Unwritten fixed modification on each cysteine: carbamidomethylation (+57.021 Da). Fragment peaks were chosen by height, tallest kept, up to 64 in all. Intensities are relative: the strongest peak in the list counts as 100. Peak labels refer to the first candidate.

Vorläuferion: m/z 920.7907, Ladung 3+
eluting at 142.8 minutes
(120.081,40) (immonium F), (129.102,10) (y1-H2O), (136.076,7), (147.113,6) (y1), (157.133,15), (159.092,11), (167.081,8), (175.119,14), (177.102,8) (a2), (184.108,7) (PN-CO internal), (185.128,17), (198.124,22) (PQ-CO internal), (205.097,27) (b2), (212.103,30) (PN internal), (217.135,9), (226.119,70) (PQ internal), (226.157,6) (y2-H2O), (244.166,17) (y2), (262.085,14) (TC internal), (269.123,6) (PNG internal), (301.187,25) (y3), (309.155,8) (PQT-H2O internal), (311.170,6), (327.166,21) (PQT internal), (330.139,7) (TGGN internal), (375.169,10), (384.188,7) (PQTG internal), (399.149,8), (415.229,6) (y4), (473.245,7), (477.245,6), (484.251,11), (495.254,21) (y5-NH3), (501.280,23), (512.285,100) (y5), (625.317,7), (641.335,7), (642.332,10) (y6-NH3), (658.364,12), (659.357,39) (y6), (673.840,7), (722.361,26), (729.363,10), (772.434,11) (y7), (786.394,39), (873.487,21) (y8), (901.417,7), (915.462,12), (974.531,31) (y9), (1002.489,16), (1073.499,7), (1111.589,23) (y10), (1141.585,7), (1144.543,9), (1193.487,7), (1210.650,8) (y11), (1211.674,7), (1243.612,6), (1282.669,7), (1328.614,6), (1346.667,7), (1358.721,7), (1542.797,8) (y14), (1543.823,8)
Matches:
- FGVPQTGGNTCVANFVHTTIFPNGPK (prob. 99%)
Modifications: only the fixed ones | Molecular formula: C124H186N34O36S | Calculated monoisotopic mass: 2759.3490 Da | Error: +0.5 ppm | Bonds covered: 13 of 25 | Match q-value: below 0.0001 | Protein: Aldehyde ferredoxin oxidoreductase (PMI0069, B4EU06) | Protein's organism: Proteus mirabilis | Observed mass: 2759.350 Da | Order not shown by the fragments: F1-G2, V3-V12, A13-F15

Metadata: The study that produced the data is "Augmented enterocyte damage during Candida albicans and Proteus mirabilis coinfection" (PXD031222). Organisms in this study: Candida albicans and Proteus mirabilis HI4320. Experimental condition: strain: HI4320; medium: KBM cell culture medium; treatment: none (unconditioned medium); time: 5 h. The digestion used trypsin. Note that the instrument was Q Exactive HF.